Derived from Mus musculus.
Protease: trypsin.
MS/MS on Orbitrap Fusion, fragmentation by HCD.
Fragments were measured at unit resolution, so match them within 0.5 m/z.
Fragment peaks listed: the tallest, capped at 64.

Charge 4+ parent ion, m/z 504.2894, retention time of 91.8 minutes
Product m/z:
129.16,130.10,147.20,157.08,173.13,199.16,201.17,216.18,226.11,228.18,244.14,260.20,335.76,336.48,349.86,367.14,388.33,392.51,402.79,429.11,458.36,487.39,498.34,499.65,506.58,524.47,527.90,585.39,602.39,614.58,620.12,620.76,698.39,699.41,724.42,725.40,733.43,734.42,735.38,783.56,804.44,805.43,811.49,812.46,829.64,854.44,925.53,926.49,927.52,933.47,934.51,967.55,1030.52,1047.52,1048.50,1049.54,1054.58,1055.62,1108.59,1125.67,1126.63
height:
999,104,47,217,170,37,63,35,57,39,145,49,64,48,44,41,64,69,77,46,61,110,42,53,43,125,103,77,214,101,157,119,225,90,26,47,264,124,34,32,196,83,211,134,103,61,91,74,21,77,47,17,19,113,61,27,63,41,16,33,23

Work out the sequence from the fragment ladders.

Neutral mass 2013.128 Da (precursor m/z 504.2894, 4+).

Reading the y ions from the C-terminus, with water plus a proton (19.018) as the start:
y1 147.20: +128.18 = K/Q
y2 260.20: +113.00 = L/I
y3 388.33: +128.13 = K/Q
y4 487.39: +99.06 = V
y5 602.39: +115.00 = D
y6 733.43: +131.04 = M
y7 804.44: +71.01 = A
y8 933.47: +129.03 = E
y9 1047.52: +114.05 = N
Interval from the last y ion to the full peptide (MH+): 966.62 = residues not identified by this step

Starting from a proton (1.007), the b series reads from the N-terminus:
b(n) 157.08: +156.07 = a gap (could be R, or G + V, in either order)
b(n) 244.14: +87.06 = S
b(n) 854.44: +610.30 = residues not identified by this step
b(n) 967.55: +113.11 = L/I

So far the sequence reads <gap 156.07>S<gap 610.30>LNEAMDV(K/Q)L(K/Q), with masses in place of the unread parts. L is written for L/I.

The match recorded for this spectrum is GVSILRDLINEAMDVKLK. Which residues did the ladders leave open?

156.07: GV, 156.090 by calculation
610.30: ILRDL, 610.380 by calculation
Total: 2013.129 Da calculated, 2013.128 Da from the precursor.

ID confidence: very strong, 99%
Identified fragments: {"y1": 147.20, "y2": 260.20, "y3": 388.33, "y4": 487.39, "y5": 602.39, "y6": 733.43, "y7": 804.44, "y7^2": 402.79, "y8": 933.47, "y9": 1047.52, "y9^2": 524.47, "y14^2": 829.64, "y16^3": 620.12, "b2": 157.08, "b3": 244.14, "b8": 854.44, "b9": 967.55, "b3-H2O": 226.11, "b7-NH3": 724.42, "b17-H2O^2": 925.53, "a3": 216.18, "a2 or y1-H2O": 129.16, "y6 isotope": 734.42, "y7 isotope": 805.43, "y9 isotope": 1048.50}